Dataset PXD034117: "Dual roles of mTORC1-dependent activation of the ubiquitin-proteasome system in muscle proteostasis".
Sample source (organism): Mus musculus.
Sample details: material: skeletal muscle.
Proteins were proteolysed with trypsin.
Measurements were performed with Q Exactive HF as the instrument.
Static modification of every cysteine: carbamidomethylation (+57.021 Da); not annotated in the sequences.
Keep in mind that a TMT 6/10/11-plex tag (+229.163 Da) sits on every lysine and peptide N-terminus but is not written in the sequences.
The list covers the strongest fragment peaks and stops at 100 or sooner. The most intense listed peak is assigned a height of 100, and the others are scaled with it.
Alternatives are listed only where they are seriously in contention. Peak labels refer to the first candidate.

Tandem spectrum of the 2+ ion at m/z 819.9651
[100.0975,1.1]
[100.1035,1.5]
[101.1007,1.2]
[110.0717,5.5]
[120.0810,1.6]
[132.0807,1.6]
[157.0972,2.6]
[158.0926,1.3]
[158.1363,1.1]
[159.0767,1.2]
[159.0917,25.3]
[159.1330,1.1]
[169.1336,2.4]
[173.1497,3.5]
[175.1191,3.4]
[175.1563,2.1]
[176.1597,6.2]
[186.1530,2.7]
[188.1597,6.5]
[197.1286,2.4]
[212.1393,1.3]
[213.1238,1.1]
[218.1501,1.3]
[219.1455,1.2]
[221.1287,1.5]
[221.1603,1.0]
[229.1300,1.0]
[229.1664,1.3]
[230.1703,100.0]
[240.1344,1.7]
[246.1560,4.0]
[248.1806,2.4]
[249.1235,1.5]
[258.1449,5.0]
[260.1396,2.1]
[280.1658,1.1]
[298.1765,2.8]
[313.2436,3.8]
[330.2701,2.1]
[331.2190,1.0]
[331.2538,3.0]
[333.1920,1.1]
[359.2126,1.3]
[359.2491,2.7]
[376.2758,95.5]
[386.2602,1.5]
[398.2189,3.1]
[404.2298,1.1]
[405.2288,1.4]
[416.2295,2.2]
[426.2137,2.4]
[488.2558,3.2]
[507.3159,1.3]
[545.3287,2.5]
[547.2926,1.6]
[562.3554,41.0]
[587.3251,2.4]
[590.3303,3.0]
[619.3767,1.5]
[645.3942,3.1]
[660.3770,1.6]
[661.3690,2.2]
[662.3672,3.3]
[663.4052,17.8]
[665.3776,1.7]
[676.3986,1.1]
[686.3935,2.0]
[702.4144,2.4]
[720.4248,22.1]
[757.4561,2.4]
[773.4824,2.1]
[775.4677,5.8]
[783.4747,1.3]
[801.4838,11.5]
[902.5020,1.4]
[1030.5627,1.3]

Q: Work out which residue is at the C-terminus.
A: Lysine, written K.

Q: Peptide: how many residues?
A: Length: 10 residues.

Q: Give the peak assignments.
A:
376.2758 → y1 +K
507.3159 → y2 +M
359.2126 → b1 +E
488.2558 → b2 +E
587.3251 → b3 +V
686.3935 → b4 +V
359.2491 → y1-NH3
331.2190 → a1
120.0810 → F immonium
230.1703 → intact tag

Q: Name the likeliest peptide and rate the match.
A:
* EEVVFEAVMK (98%)

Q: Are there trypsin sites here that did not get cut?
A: None.

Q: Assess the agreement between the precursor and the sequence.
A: The calculated m/z equals 819.9625; accordingly, the error equals +3.2 ppm.

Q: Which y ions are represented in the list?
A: y1 and y2.